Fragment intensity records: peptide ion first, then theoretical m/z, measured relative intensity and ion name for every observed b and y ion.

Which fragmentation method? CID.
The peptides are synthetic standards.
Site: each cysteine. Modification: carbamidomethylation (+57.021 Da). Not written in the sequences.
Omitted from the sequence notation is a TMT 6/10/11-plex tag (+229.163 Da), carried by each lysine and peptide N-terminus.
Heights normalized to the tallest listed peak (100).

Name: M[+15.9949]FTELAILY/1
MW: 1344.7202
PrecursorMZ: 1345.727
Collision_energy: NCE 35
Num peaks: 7
524.274 1 b(2)
625.322 2 b(3)
754.364 10 b(4)
867.448 20 b(5)
938.485 58 b(6)
1051.570 100 b(7)
1164.654 85 b(8)

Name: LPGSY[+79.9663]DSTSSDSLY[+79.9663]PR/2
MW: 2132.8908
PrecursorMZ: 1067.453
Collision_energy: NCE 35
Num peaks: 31
343.254 44 b(1)
497.328 5 b(3)
502.708 1 y(8)^2
515.201 16 y(3)
584.361 4 b(4)
628.285 6 y(4)
715.317 100 y(5)
819.292 2 y(13)^2
827.390 2 b(5)
830.344 8 y(6)
847.803 4 y(14)^2
896.329 14 y(15)^2
917.376 13 y(7)
942.417 52 b(6)
1004.408 25 y(8)
1029.449 5 b(7)
1105.456 7 y(9)
1130.497 5 b(8)
1192.488 48 y(10)
1217.529 2 b(9)
1304.561 2 b(10)
1307.515 6 y(11)
1419.588 58 b(11)
1506.620 4 b(12)
1550.545 3 y(12)
1619.704 5 b(13)
1637.577 3 y(13)
1694.598 14 y(14)
1791.651 66 y(15)
1862.734 17 b(14)
1959.786 2 b(15)

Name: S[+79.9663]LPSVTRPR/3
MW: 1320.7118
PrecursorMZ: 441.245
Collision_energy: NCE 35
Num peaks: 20
175.119 16 y(1)
214.640 3 y(3)^2
265.164 9 y(4)^2
272.172 21 y(2)
314.698 10 y(5)^2
358.214 9 y(6)^2
397.169 53 b(1)
406.741 100 y(7)^2
428.273 5 y(3)
463.283 56 y(8)^2
510.253 13 b(2)
525.781 25 b(7)^2
529.320 19 y(4)
574.307 13 b(8)^2
607.305 2 b(3)
628.389 5 y(5)
694.337 6 b(4)
715.421 3 y(6)
793.406 2 b(5)
812.474 2 y(7)

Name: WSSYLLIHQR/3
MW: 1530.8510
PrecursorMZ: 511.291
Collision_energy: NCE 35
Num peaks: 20
175.119 12 y(1)
220.622 17 y(3)^2
277.164 11 y(4)^2
303.178 18 y(2)
333.706 12 y(5)^2
390.248 13 y(6)^2
416.250 2 b(1)
440.236 100 y(3)
471.780 5 y(7)^2
503.282 11 b(2)
553.320 71 y(4)
590.314 11 b(3)
615.348 19 b(8)^2
666.405 40 y(5)
679.377 18 b(9)^2
753.377 52 b(4)
779.489 6 y(6)
866.461 52 b(5)
979.545 20 b(6)
1092.629 5 b(7)

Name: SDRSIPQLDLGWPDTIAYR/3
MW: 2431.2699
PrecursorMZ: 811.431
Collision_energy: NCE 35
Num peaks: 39
294.669 2 b(3)^2
338.182 2 y(2)
394.727 2 b(5)^2
409.219 3 y(3)
418.219 5 y(7)^2
432.229 4 b(2)
443.253 2 b(6)^2
507.283 8 b(7)^2
522.303 1 y(4)
563.825 8 b(8)^2
588.330 2 b(3)
621.338 100 b(9)^2
623.351 37 y(5)
675.362 2 b(4)
677.880 21 b(10)^2
706.391 21 b(11)^2
738.378 4 y(6)
788.446 9 b(5)
799.430 15 b(12)^2
835.431 45 y(7)
879.465 2 y(15)^2
905.470 36 b(14)^2
955.994 4 b(15)^2
1001.031 6 y(17)^2
1012.536 4 b(16)^2
1013.558 3 b(7)
1021.510 8 y(8)
1048.055 8 b(17)^2
1078.532 19 y(9)
1126.642 1 b(8)
1129.586 5 b(18)^2
1191.616 23 y(10)
1241.669 3 b(9)
1306.643 4 y(11)
1354.753 1 b(10)
1411.774 5 b(11)
1419.727 2 y(12)
1597.854 3 b(12)
1644.838 1 y(14)

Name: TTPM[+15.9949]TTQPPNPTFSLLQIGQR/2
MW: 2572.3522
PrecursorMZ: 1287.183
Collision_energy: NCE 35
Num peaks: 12
432.266 8 b(2)
784.433 4 y(14)^2
878.449 4 b(6)
914.542 12 y(8)
1006.508 36 b(7)
1061.610 4 y(9)
1259.711 20 y(11)
1314.656 8 b(10)
1470.806 12 y(13)
1567.859 100 y(14)
1695.918 8 y(15)
1796.965 8 y(16)

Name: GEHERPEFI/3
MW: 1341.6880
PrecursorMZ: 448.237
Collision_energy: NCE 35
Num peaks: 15
132.102 2 y(1)
277.150 3 b(3)^2
279.170 3 y(2)
341.672 3 b(4)^2
395.708 7 y(6)^2
416.234 3 b(2)
419.722 8 b(5)^2
464.238 1 y(7)^2
468.248 1 b(6)^2
505.266 1 y(4)
532.770 26 b(7)^2
553.293 1 b(3)
606.304 100 b(8)^2
661.367 2 y(5)
790.409 3 y(6)

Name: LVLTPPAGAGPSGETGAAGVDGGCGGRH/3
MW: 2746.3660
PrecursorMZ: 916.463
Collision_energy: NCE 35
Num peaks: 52
343.254 9 b(1)
350.651 1 y(7)^2
369.199 2 y(3)
408.164 2 y(8)^2
426.221 5 y(4)
442.323 14 b(2)
457.698 1 y(9)^2
486.209 3 y(10)^2
521.728 4 y(11)^2
555.407 25 b(3)
557.246 4 y(12)^2
586.251 8 y(5)
636.281 9 y(14)^2
643.273 6 y(6)
656.454 100 b(4)
700.294 74 y(7)
729.313 7 y(16)^2
753.507 3 b(5)
772.829 7 y(17)^2
815.321 40 y(8)
821.355 35 y(18)^2
850.560 26 b(6)
885.385 23 y(20)^2
921.597 15 b(7)
949.414 2 y(22)^2
971.411 39 y(10)
978.619 15 b(8)
997.940 3 y(23)^2
1042.448 27 y(11)
1046.467 46 y(24)^2
1049.656 44 b(9)
1096.990 9 y(25)^2
1106.677 37 b(10)
1113.485 10 y(12)
1153.533 9 y(26)^2
1170.507 19 y(13)
1203.730 9 b(11)
1271.555 17 y(14)
1290.762 9 b(12)
1296.656 34 b(27)^2
1347.783 2 b(13)
1400.597 4 y(15)
1457.619 6 y(16)
1476.826 8 b(14)
1544.651 2 y(17)
1577.874 4 b(15)
1634.895 2 b(16)
1641.703 5 y(18)
1698.725 5 y(19)
1705.932 3 b(17)
1776.969 1 b(18)
1994.873 1 y(23)

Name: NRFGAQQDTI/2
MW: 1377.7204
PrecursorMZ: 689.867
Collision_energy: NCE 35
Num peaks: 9
452.254 2 b(6)^2
500.314 2 b(2)
516.283 5 b(7)^2
573.796 100 b(8)^2
624.320 9 b(9)^2
775.441 2 b(5)
903.500 2 b(6)
1031.558 1 b(7)
1146.585 1 b(8)

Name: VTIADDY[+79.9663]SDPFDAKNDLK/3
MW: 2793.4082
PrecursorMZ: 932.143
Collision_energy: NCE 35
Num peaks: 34
329.239 2 b(1)
376.276 7 y(1)
430.286 3 b(2)
489.360 14 y(2)
538.347 1 y(5)^2
543.370 4 b(3)
573.866 19 y(6)^2
604.387 1 y(3)
614.407 3 b(4)
631.379 3 y(7)^2
718.430 3 y(4)
729.434 8 b(5)
753.440 100 y(9)^2
810.953 2 y(10)^2
844.461 7 b(6)
854.470 4 y(11)^2
975.984 6 y(12)^2
1033.498 6 y(13)^2
1039.000 2 b(14)^2
1087.491 2 b(7)
1091.011 2 y(14)^2
1096.022 1 b(15)^2
1126.530 3 y(15)^2
1146.725 2 y(6)
1153.535 13 b(16)^2
1174.523 2 b(8)
1183.072 1 y(16)^2
1210.077 5 b(17)^2
1233.596 5 y(17)^2
1261.752 2 y(7)
1289.550 28 b(9)
1505.873 2 y(9)
1648.698 4 b(12)
1707.932 2 y(11)

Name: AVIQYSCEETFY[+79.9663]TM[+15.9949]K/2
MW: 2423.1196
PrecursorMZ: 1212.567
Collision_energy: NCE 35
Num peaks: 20
376.276 3 y(1)
400.276 5 b(2)
513.360 8 b(3)
624.359 2 y(3)
641.418 11 b(4)
804.482 13 b(5)
867.388 3 y(4)
891.514 6 b(6)
892.362 2 y(11)^2
1014.457 4 y(5)
1051.544 8 b(7)
1062.467 1 y(14)^2
1115.505 9 y(6)
1180.587 100 b(8)
1309.630 9 b(9)
1410.677 3 b(10)
1557.746 4 b(11)
1620.652 6 y(10)
1783.716 5 y(11)
1800.775 2 b(12)

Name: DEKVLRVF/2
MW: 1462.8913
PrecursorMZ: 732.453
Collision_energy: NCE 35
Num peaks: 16
345.197 13 b(1)
421.256 3 y(3)
465.787 4 b(4)^2
474.240 6 b(2)
495.837 13 y(6)^2
522.329 8 b(5)^2
534.340 4 y(4)
560.358 100 y(7)^2
600.379 45 b(6)^2
633.408 4 y(5)
649.913 17 b(7)^2
831.498 3 b(3)
930.566 4 b(4)
990.666 8 y(6)
1043.650 4 b(5)
1119.709 13 y(7)